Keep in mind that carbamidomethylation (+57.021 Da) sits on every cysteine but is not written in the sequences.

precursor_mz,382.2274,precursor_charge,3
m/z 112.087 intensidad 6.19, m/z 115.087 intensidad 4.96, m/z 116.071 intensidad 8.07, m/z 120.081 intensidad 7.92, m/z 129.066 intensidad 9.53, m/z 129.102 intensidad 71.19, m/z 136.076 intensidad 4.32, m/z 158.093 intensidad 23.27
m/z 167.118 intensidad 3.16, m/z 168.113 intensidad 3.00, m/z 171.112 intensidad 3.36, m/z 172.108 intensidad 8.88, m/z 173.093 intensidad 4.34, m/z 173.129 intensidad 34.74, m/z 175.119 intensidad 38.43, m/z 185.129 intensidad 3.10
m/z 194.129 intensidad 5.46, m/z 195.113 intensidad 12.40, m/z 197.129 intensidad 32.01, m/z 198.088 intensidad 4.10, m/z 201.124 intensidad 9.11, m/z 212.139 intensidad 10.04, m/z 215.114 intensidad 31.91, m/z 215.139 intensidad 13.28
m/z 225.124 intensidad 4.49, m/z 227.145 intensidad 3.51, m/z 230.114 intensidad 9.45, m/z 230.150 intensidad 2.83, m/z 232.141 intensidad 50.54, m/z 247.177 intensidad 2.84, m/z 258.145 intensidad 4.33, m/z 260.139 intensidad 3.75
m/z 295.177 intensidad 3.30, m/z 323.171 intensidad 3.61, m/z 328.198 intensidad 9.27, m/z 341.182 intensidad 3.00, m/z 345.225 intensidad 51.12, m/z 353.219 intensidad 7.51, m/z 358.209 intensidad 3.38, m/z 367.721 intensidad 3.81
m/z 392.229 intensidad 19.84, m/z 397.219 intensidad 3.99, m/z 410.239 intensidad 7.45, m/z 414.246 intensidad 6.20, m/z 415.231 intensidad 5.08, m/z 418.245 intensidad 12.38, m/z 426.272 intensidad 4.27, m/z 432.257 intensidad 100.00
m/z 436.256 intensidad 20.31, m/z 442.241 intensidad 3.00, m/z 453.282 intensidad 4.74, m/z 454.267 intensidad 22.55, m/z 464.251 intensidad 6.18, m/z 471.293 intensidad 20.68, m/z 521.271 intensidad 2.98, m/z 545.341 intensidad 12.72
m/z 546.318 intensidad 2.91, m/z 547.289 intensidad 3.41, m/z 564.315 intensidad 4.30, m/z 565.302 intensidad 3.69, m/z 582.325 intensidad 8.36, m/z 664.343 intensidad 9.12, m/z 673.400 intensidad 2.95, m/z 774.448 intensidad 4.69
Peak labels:
- 112.087: imm R-NH3
- 158.093: y1-NH3
- 171.112: LG internal
- 173.129: LS-CO internal
- 175.119: y1
- 201.124: LS internal
- 212.139: KT-H2O internal
- 215.114: y2-NH3
- 215.139: a2
- 225.124: b2-H2O
- 230.114: TQ internal
- 230.150: KT internal
- 232.141: y2
- 258.145: SLG internal
- 328.198: y3-NH3
- 345.225: y3
- 353.219: b3-H2O
- 358.209: KTQ internal
- 414.246: y4-H2O
- 415.231: y4-NH3
- 432.257: y4
- 454.267: b4-H2O
- 471.293: IKTQ internal
- 545.341: y5
- 582.325: b5-H2O
- 673.400: y6
- 774.448: y7
Best candidate: EIKTQLSLGR (99%)
PTMs: none; Elemental formula: C49H89N15O16; Theoretical neutral mass: 1143.6612 Da; Precursor error: -0.7 ppm; Intensity explained: 61%; Neutral mass: 1143.660 Da; Order not shown by the fragments: E1-K3

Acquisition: The sample: run type: standard. Precursor fragmentation: HCD. Sample: chemically synthesised peptides.